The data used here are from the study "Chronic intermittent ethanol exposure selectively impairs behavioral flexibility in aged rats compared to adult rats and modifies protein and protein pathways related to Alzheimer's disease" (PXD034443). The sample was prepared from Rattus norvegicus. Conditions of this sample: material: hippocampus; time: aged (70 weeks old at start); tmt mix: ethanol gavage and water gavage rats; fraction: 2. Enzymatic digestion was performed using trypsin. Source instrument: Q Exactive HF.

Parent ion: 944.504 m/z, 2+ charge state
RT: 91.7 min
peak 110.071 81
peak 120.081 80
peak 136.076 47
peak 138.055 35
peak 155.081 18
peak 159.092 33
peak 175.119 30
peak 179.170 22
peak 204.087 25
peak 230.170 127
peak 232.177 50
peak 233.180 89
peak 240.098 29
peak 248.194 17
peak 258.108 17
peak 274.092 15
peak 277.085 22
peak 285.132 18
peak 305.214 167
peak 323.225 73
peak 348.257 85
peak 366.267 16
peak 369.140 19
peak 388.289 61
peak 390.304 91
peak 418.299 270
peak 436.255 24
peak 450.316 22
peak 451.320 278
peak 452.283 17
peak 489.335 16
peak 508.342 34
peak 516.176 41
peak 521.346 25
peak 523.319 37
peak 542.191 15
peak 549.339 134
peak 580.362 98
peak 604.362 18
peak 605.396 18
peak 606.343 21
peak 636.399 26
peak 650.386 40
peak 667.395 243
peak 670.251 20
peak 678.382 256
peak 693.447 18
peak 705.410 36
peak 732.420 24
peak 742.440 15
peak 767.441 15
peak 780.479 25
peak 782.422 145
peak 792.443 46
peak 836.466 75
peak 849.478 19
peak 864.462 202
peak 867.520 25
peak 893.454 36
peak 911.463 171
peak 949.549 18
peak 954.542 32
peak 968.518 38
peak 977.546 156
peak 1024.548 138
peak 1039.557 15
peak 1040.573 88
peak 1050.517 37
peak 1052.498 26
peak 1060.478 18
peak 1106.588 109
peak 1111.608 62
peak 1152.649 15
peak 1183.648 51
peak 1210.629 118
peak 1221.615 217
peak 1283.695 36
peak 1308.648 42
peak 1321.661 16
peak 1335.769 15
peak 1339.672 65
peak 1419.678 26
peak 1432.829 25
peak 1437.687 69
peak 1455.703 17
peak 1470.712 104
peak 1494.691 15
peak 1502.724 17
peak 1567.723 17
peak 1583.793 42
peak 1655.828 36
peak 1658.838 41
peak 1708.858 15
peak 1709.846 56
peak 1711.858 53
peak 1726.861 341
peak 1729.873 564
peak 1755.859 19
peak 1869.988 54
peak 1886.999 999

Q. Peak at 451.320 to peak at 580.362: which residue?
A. Delta = 129.042; match: glutamate (E) (residue mass 129.043).

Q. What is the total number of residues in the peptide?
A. Length: 10 residues.

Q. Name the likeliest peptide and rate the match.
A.
1) [+304.2071]-LMEWLEDSEK[+304.2071]	0.99

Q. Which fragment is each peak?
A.
- y1, 451.320
- y2, 580.362
- y3, 667.395
- y4, 782.422
- y5, 911.463
- y6, 1024.548
- y7, 1210.629
- y8, 1339.672
- y9, 1470.712
- b1, 418.299
- b2, 549.339
- b3, 678.382
- b4, 864.462
- b5, 977.546
- b6, 1106.588
- b7, 1221.615
- b8, 1308.648
- b9, 1437.687
- y5-H2O, 893.454
- y8-H2O, 1321.661
- b9-H2O, 1419.678
- a1, 390.304
- a2, 521.346
- a3, 650.386
- a4, 836.466
- a5, 949.549
- W immonium, 159.092
- tag ion, 305.214

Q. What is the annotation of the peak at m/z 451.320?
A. m/z 451.320 corresponds to y1, i.e. the last residue (K), charge 1+.